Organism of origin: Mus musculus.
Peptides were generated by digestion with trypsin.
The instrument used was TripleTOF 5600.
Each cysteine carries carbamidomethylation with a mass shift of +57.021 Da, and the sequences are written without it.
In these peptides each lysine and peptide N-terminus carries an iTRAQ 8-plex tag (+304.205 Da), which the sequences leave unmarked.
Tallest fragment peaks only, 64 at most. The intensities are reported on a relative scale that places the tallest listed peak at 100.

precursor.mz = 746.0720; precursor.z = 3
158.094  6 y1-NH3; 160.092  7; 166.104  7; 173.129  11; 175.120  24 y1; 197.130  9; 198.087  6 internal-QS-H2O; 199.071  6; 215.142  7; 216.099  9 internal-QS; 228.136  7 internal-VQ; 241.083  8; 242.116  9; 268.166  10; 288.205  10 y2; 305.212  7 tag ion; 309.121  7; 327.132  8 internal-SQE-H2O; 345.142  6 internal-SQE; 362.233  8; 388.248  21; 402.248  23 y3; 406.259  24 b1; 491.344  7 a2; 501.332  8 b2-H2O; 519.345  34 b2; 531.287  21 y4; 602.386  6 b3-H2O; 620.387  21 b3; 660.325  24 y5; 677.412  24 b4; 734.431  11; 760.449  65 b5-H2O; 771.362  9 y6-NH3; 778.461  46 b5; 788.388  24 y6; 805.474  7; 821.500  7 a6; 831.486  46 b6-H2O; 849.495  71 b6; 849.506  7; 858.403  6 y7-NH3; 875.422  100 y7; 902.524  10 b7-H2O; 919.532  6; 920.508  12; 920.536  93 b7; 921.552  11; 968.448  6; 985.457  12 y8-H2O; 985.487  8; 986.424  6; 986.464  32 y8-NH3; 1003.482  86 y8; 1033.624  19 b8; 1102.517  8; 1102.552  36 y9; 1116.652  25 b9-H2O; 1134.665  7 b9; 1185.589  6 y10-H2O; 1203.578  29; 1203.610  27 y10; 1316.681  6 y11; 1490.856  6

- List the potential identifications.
  TLTGTAALTVQSQEENLR, probability 99%

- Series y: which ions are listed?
  y1, y2, y3, y4, y5, y6, y7, y8, y9, y10 and y11.

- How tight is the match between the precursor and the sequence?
  Using the theoretical m/z of 746.0744, one obtains an error of -3.2 ppm.